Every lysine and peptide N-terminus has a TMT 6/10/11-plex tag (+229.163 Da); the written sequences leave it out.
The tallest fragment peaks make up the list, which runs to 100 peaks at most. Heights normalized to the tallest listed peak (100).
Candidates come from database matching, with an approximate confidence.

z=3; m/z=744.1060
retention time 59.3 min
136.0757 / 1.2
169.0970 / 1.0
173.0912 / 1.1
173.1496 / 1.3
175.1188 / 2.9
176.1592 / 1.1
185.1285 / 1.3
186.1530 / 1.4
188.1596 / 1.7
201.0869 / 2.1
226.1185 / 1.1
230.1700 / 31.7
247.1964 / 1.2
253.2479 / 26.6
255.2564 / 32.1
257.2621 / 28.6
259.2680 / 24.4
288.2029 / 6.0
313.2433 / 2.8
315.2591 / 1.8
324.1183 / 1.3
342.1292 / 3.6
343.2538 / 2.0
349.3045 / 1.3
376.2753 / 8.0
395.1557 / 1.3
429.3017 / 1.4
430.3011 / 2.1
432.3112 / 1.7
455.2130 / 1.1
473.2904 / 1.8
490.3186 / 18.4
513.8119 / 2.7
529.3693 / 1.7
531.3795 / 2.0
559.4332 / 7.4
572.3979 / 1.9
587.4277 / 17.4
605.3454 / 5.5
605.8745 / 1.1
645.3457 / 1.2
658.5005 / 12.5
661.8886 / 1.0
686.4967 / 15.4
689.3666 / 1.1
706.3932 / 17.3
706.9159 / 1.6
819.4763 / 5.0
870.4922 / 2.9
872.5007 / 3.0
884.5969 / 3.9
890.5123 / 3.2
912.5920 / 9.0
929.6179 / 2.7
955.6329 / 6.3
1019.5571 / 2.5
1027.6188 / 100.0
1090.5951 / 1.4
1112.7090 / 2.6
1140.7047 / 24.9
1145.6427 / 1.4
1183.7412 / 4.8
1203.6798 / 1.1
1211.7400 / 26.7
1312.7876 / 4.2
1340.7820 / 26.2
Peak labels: 173.0912 internal-AE-CO, 185.1285 internal-LA, 201.0869 internal-AE, 230.1700 whole tag, 324.1183 internal-PED-H2O, 342.1292 internal-PED, 376.2753 y(1), 455.2130 internal-PEDL, 473.2904 y(2)-NH3, 490.3186 y(2), 559.4332 a(1), 587.4277 b(1), 605.3454 y(3), 658.5005 a(2), 661.8886 b(8)-H2O²⁺, 686.4967 b(2), 689.3666 y(4)-NH3, 706.3932 y(4), 819.4763 y(5), 872.5007 y(6)-H2O, 884.5969 a(4), 890.5123 y(6), 912.5920 b(4), 1019.5571 y(7), 1027.6188 b(5), 1090.5951 y(8), 1112.7090 a(6), 1140.7047 b(6), 1183.7412 a(7), 1203.6798 y(9), 1211.7400 b(7), 1312.7876 a(8), 1340.7820 b(8)
Possible identities: {"KVPEDLAEAITDNK": "very strong, 99%"}
Chemical formula: C90[13C]12H171N20[15N]3O31
Monoisotopic mass: 2229.2825 Da
Precursor error: +6.1 ppm
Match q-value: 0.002
Species: Pisum sativum
Measured neutral mass: 2229.296 Da
Stretches of unproven order: P3-E4

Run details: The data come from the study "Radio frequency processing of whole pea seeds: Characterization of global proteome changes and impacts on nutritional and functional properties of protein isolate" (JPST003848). Taxon: Lathyrus oleraceus subsp. oleraceus. Experimental condition: material: seed protein isolate. Digestion was done with trypsin. MS used: Q Exactive.